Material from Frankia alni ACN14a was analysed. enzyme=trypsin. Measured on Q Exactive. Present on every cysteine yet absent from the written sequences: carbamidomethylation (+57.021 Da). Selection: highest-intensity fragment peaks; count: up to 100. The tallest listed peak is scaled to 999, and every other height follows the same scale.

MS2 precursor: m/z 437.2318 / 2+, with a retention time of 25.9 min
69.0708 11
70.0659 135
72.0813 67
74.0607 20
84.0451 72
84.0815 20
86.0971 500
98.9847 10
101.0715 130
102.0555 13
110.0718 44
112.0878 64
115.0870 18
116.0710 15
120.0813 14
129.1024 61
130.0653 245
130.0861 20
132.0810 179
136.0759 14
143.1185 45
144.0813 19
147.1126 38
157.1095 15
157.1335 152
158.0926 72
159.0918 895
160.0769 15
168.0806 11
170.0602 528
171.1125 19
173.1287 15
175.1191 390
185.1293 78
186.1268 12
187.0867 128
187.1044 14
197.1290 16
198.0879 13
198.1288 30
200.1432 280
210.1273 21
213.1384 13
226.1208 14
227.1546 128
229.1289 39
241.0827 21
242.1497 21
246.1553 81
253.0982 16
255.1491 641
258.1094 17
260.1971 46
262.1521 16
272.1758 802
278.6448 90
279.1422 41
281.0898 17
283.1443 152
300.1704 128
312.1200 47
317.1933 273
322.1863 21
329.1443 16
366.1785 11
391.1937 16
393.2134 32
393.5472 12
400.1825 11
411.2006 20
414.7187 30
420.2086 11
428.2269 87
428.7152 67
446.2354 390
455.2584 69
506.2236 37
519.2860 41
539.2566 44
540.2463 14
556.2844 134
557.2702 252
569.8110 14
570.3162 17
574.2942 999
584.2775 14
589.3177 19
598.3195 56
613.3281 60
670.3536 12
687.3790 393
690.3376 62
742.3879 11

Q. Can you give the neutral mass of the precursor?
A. 872.449 Da, from (m/z − 1.00728) × 2.

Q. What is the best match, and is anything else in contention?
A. WLQEAAR (confidence 99%)

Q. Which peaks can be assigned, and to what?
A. 574.2942: y5, 159.0918: imm. W, 272.1758: a2, 86.0971: imm. L/I, 687.3790: y6, 446.2354: y4, 175.1191: y1, 317.1933: y3, 557.2702: b4, 556.2844: y5-H2O, 101.0715: imm. Q, 300.1704: b2, 278.6448: y5-H2O(2+), 428.2269: b3, 246.1553: y2, 84.0451: imm. E-H2O, 158.0926: y1-NH3, 428.7152: parent-NH3(2+), 112.0878: imm. R-NH3, 539.2566: b4-H2O, 229.1289: y2-NH3, 242.1497: int LQ, 411.2006: b3-NH3, 258.1094: int QE, 329.1443: int QEA, 157.1095: y1-H2O, 540.2463: b4-NH3, 102.0555: imm. E, 670.3536: y6-NH3, 400.1825: int QEAA

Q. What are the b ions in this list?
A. b2, b3 and b4.